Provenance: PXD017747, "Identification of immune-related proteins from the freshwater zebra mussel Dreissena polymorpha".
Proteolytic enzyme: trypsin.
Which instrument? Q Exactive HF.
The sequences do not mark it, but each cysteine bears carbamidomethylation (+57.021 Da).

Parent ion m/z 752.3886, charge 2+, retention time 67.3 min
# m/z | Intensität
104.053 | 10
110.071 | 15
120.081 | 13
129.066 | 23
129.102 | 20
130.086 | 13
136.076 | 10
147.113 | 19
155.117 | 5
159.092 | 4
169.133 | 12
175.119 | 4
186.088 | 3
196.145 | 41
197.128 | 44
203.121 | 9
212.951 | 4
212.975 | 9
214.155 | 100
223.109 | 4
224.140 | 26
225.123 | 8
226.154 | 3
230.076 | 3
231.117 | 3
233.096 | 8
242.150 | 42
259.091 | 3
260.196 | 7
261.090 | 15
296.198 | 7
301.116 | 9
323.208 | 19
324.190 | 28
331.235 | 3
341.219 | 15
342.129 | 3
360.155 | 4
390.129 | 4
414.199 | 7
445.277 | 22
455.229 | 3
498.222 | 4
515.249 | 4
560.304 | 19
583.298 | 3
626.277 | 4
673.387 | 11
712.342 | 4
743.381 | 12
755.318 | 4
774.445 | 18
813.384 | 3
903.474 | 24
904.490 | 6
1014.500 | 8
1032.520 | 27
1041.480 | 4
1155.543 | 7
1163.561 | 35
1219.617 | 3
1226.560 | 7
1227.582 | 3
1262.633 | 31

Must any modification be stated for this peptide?
No modifications to list.

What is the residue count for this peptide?
Peptide length = 13 residues.

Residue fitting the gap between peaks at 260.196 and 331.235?
Difference 71.039, in line with alanine (A) (residue mass 71.037).

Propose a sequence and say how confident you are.
QIVMEETLDNAIK (0.99)

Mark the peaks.
214.16  a2+
242.15  b2+
1163.56  y10+
1262.63  y11+
324.19  b3-NH3+
1032.52  y9+
224.14  b2-H2O+
903.47  y8+
445.28  y4+
129.10  y1-H2O+
323.21  b3-H2O+
560.30  y5+
147.11  y1+
341.22  b3+
261.09  internal-ME
130.09  y1-NH3+
743.38  precursor-H2O++
673.39  y6+
104.05  imm(M)
203.12  internal-VM-CO
301.12  internal-DNA
225.12  b2-NH3+
233.10  internal-ME-CO
1226.56  b11-H2O+
1155.54  b10-H2O+
260.20  y2+
414.20  internal-LDNA
331.24  y3+
231.12  internal-VM
186.09  internal-NA
813.38  b7-H2O+
230.08  internal-DN
259.09  internal-EE
455.23  b4-NH3+

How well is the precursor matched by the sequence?
The error is -1.6 ppm, given a calculated m/z of 752.3898.